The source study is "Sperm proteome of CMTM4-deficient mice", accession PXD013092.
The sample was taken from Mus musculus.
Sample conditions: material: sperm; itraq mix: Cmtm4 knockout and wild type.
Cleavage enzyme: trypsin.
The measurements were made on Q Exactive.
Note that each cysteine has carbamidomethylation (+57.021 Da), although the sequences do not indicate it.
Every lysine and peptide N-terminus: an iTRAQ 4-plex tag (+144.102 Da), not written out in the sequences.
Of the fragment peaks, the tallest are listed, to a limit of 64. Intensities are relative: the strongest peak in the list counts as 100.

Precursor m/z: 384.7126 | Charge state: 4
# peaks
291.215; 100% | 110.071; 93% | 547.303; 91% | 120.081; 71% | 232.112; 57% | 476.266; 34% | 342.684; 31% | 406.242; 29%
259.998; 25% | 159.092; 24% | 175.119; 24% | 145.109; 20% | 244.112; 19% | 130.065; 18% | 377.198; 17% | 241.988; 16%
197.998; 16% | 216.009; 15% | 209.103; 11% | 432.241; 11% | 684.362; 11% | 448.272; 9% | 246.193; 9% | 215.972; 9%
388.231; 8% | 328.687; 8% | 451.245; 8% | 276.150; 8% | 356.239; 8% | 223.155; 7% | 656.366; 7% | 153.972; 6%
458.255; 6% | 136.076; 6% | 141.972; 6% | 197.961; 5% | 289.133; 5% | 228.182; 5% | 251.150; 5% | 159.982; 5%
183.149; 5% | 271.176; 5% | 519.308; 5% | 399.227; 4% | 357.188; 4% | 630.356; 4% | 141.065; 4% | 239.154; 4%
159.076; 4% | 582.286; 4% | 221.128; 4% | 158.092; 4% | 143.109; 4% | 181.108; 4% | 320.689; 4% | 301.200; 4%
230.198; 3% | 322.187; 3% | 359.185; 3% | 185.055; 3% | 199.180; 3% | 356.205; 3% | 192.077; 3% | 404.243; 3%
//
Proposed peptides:
1. MTVAHLWFDK | confident, 99%
PTMs: only the fixed ones; Molecular formula: C67[13C]6H110N16[15N]2O16S; Mass error: +0.2 ppm; Explained intensity: 63%; Source protein: Sodium/potassium-transporting ATPase subunit alpha-4 (Atp1a4, Q9WV27); Measured neutral mass: 1534.821 Da; Stretches of unproven order: W7-F8
Assignments:
- Imm-H, 110.071
- Imm-F, 120.081
- cleaved tag, 145.109
- Imm-W, 159.092
- internal-AH-CO, 181.108
- internal-AH, 209.103
- internal-HL-CO, 223.155
- internal-HL, 251.150
- b1, 276.150
- y1, 291.215
- internal-AHL, 322.187
- b5^2, 342.684
- b2-H2O, 359.185
- b2, 377.198
- y2-H2O, 388.231
- b6^2, 399.227
- y2, 406.242
- a3, 448.272
- b3-H2O, 458.255
- b3, 476.266
- a4, 519.308
- b4, 547.303
- a5, 656.366
- b5, 684.362